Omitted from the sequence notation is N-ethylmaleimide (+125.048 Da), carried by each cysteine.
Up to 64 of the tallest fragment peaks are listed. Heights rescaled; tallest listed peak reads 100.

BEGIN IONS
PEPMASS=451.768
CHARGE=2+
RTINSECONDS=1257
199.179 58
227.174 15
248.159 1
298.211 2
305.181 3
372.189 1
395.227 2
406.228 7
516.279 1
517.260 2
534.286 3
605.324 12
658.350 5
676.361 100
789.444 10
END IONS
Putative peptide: LIAAQTGTK
Probability: 99%
Other possibilities: none
Modified residues: none
Molecular formula: C39H71N11O13
Explained intensity: 100%
Bond coverage: 7 of 8
Measured neutral mass: 901.521 Da
Marked peaks: 199.179 -> a2, 227.174 -> b2, 248.159 -> y2, 298.211 -> b3, 305.181 -> y3, 372.189 -> int. AAQT, 395.227 -> y8++, 406.228 -> y4, 516.279 -> y5-H2O, 517.260 -> y5-NH3, 534.286 -> y5, 605.324 -> y6, 658.350 -> y7-H2O, 676.361 -> y7, 789.444 -> y8

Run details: Species listed for the study: Yarrowia lipolytica and Rhodotorula toruloides. Sample conditions: strain: IFO0880; material: cells; method: label-free data-dependent acquisition, Orbitrap Fusion Lumos. The protein sample was treated with trypsin for digestion. Fragment ions were generated by HCD.